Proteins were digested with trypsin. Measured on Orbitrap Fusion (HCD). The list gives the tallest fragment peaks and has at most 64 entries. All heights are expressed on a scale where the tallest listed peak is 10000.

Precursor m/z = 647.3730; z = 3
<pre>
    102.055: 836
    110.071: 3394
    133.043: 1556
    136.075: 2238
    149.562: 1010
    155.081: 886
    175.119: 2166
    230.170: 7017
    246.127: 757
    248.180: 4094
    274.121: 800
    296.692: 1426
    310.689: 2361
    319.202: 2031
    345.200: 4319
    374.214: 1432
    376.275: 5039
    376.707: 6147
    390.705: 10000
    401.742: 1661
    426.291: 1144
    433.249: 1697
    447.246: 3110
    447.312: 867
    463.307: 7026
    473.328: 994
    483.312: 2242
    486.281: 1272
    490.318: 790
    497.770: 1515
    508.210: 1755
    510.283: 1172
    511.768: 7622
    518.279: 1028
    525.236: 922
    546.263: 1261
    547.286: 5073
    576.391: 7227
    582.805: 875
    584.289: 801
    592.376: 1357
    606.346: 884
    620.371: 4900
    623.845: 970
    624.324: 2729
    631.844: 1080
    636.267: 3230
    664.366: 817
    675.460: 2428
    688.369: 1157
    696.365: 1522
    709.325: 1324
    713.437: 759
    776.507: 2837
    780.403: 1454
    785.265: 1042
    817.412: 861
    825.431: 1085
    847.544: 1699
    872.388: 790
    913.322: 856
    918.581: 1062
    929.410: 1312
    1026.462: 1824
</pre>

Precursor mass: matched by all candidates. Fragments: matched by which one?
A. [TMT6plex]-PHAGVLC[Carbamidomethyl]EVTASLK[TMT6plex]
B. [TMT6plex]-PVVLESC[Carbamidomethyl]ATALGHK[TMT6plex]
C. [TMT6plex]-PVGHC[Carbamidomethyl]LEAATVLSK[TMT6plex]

C fits best. b and y ions matched to peaks: 4 for A, 2 for B and 17 for C.

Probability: 99%
Marked peaks: [(102.055, "imm E"), (110.071, "imm H"), (133.043, "imm C(cam)"), (230.170, "whole tag"), (246.127, "int. C[Carbamidomethyl]L-CO"), (274.121, "int. C[Carbamidomethyl]L"), (310.689, "b4++"), (376.275, "y1"), (390.705, "b5++"), (426.291, "b2"), (447.246, "b6++"), (463.307, "y2"), (483.312, "b3"), (511.768, "b7++"), (547.286, "b8++"), (576.391, "y3"), (582.805, "b9++"), (592.376, "a4"), (620.371, "b4"), (624.324, "b10-H2O++"), (675.460, "y4"), (776.507, "y5"), (780.403, "b5"), (847.544, "y6"), (918.581, "y7")]